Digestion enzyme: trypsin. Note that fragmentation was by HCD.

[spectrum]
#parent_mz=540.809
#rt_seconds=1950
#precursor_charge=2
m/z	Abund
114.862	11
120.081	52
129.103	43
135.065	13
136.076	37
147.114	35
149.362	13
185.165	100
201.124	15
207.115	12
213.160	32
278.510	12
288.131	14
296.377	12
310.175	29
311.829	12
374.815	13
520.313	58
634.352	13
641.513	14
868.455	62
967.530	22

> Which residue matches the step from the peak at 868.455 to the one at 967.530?
Between the peaks lies a gap of 99.075, matching valine (V), for which the residue mass is 99.068.

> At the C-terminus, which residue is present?
K, that is, lysine.

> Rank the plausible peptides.
IVSFNPIYK - 99%

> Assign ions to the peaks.
m/z 120.081: imm(F)
m/z 129.103: y1-H2O
m/z 136.076: imm(Y)
m/z 147.114: y1
m/z 185.165: a2
m/z 213.160: b2
m/z 310.175: y2
m/z 520.313: y4
m/z 634.352: y5
m/z 868.455: y7
m/z 967.530: y8